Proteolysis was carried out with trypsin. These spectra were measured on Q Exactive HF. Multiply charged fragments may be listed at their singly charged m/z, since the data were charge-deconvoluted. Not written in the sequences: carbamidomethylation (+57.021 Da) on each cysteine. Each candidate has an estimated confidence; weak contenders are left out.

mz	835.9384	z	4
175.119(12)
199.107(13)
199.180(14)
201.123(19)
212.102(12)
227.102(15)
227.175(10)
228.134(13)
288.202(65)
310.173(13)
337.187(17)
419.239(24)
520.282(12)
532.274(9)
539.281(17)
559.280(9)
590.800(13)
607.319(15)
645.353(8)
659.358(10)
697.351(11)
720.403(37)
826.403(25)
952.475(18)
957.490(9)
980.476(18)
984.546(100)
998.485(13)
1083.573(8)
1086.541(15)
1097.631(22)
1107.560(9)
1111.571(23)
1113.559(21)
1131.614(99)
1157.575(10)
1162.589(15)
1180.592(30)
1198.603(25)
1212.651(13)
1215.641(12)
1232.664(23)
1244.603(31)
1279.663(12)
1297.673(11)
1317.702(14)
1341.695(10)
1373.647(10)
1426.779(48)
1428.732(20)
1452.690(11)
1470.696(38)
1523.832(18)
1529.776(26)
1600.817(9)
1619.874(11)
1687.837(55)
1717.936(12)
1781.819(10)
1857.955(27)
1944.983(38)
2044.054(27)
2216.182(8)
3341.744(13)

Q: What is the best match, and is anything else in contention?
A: EVSSRPSTPGLSVVSGISATSEDIPNKIEDLR [99%]

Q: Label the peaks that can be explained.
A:
ion	m/z
y1	175.119
internal TP	199.107
a2	201.123
internal PN	212.102
y2	288.202
y4	532.274
b5	559.280
b12-H2O(2+)	590.800
y5	645.353
internal PNKIED	697.351
b8-H2O	826.403
b10-H2O	980.476
y8	984.546
b10	998.485
a11	1083.573
y9	1097.631
b11	1111.571
b12-H2O	1180.592
b12	1198.603
y10	1212.651
b13-H2O	1279.663
b13	1297.673
y11	1341.695
y12	1428.732
y13	1529.776
y14	1600.817
y15	1687.837
y17	1857.955
y18	1944.983
y19	2044.054

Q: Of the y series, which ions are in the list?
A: y1, y2, y4, y5, y8, y9, y10, y11, y12, y13, y14, y15, y17, y18 and y19.

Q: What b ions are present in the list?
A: b5, b10, b11, b12 and b13.

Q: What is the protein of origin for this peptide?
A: GTPase-activating protein and VPS9 domain-containing protein 1 (Gapvd1, A0A8C2QG51), residues 782 to 813.

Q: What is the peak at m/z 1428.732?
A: The peak at m/z 1428.732 belongs to y12, i.e. the last 12 residues (SEDIPNKIEDLR), charge 1+.